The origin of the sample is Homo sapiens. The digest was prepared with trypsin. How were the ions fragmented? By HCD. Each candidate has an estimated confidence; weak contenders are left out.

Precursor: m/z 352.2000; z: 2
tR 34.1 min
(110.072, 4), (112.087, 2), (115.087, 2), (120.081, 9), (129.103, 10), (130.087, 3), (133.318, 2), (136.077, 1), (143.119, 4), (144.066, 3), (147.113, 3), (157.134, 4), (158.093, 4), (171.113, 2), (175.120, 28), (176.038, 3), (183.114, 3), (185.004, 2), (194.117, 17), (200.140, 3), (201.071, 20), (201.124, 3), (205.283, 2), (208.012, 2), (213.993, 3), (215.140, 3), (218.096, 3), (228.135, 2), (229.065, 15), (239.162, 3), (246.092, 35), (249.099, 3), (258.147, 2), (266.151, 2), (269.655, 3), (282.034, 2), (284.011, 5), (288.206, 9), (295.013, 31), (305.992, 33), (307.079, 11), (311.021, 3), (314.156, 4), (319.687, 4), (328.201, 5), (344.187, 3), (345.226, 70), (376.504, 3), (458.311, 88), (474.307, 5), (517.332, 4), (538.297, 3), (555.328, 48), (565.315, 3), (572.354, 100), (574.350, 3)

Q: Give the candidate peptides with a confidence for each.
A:
#1 MNIGLR: 85%
#2 MNLGIR: 15%
I/L variants: identical fragment masses.

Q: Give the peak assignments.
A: 112.09 = immonium R-17; 143.12 = internal IG-28; 158.09 = y1-17; 171.11 = internal IG; 175.12 = y1; 200.14 = internal NI-28; 218.10 = a2; 228.14 = internal NI; 229.07 = b2-17; 246.09 = b2; 288.21 = y2; 328.20 = y3-17; 345.23 = y3; 458.31 = y4; 555.33 = y5-17; 572.35 = y5

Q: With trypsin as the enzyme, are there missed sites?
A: No missed cleavages.

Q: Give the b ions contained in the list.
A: b2.

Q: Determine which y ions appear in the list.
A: y1, y2, y3, y4 and y5.